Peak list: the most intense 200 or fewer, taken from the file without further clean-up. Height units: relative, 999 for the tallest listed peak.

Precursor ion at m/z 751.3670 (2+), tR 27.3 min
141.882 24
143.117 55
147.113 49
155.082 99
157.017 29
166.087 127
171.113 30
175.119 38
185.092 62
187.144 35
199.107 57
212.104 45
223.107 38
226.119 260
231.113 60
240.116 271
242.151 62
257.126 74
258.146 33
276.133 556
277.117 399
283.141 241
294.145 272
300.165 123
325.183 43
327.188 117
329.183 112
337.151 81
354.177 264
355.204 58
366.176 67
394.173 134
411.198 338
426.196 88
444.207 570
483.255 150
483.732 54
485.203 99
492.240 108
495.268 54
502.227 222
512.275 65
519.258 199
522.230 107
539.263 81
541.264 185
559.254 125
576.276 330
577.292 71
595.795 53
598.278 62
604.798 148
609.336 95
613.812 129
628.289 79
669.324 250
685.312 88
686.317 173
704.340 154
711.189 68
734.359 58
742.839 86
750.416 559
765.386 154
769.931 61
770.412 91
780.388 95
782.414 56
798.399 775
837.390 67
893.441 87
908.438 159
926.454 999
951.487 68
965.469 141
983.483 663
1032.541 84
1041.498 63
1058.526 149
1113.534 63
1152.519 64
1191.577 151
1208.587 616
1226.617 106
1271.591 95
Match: KEADPSGIQGPQQF [very strong, 99%]
Chemical formula: C65H100N18O23; Calculated monoisotopic mass: 1500.7209 Da; Mass error: -0.9 ppm; Explained intensity: 70%; Measured neutral mass: 1500.719 Da; Specificity: one end was not made by the enzyme; Order not fixed by the main ion series: K1-E2, P11-Q12
Peak assignments: GI-CO internal 143.117; GP internal 155.082; y1 166.087; GI internal 171.113; PS internal 185.092; PQ internal 226.119; IQ internal 242.151; QQ internal 257.126; b2 258.146; y2-H2O 276.133; y2-NH3 277.117; QGP internal 283.141; y2 294.145; b3 329.183; PQQ internal 354.177; QGPQ internal 411.198; b4-H2O 426.196; b4 444.207; PSGIQ internal 483.255; b10-NH3++ 483.732; b10++ 492.240; y4-NH3 502.227; y4 519.258; b5 541.264; y5-NH3 559.254; y5 576.276; b12-H2O++ 595.795; b12++ 604.798; b6 628.289; b7 685.312; y6 704.340; p-NH3++ 742.839; b8-H2O 780.388; b8 798.399; b9-H2O 908.438; b9 926.454; b10-H2O 965.469; b10 983.483; y10-NH3 1041.498; y10 1058.526; b12-NH3 1191.577; b12 1208.587

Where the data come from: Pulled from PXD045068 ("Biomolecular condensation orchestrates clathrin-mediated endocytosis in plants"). Taxonomy: Arabidopsis thaliana. The peptides come from proteins digested with trypsin. For these measurements the instrument was Q Exactive.